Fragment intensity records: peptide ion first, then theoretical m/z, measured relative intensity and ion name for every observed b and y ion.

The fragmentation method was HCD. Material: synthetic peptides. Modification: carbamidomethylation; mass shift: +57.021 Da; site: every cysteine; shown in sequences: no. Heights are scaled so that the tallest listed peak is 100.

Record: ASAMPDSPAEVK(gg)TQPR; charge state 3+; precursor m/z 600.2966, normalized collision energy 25
159.076	4	b2
230.114	9	b3
272.172	3	y2
361.154	4	b4
372.212	1	y5^2
400.230	2	y3
421.746	1	y6^2
501.278	4	y4
570.312	7	y9^2
613.828	7	y10^2
671.341	2	y11^2
719.868	100	y12^2
743.416	5	y5
785.388	13	y13^2
820.907	5	y14^2
842.484	4	y6
864.423	1	y15^2
971.527	2	y7
1139.617	4	y9

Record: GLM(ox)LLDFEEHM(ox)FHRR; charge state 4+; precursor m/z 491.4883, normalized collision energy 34
171.113	74	b2
175.119	58	y1
234.643	3	y3^2
300.485	8	y6^3
308.177	6	y4^2
318.148	46	b3
331.220	4	y2
343.500	4	y7^3
381.695	10	y5^2
431.232	6	b4
435.537	15	y9^3
450.224	47	y6^2
468.279	4	y3
473.879	8	y10^3
511.574	6	y11^3
514.746	42	y7^2
544.316	3	b5
549.268	4	y12^3
579.267	40	y8^2
615.347	3	y4
652.801	65	y9^2
710.315	100	y10^2
766.857	56	y11^2
823.399	8	y12^2

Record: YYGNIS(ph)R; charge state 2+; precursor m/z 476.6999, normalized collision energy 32
175.119	100	y1
327.134	36	b2
626.266	62	y5
789.329	23	y6

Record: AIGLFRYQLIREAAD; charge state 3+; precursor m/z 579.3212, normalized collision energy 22
134.045	1	y1
185.128	12	b2
242.150	3	b3
355.234	1	b4
617.831	2	y10^2
674.347	1	y6
691.365	14	y11^2
747.907	4	y12^2
766.441	2	b13^2
776.418	100	y13^2
801.959	3	b14^2

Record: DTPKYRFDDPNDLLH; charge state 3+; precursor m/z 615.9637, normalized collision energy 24
156.077	100	y1
217.082	20	b2
269.161	11	y2
354.687	8	y6^2
382.245	9	y3
512.248	14	b8^2
543.249	2	y9^2
569.762	52	b9^2
675.310	2	b11^2
702.831	11	y11^2
708.367	30	y6
732.823	17	b12^2
766.878	6	y12^2
789.365	12	b13^2
815.405	39	y13^2
823.394	5	y7
845.907	16	b14^2
1138.516	2	b9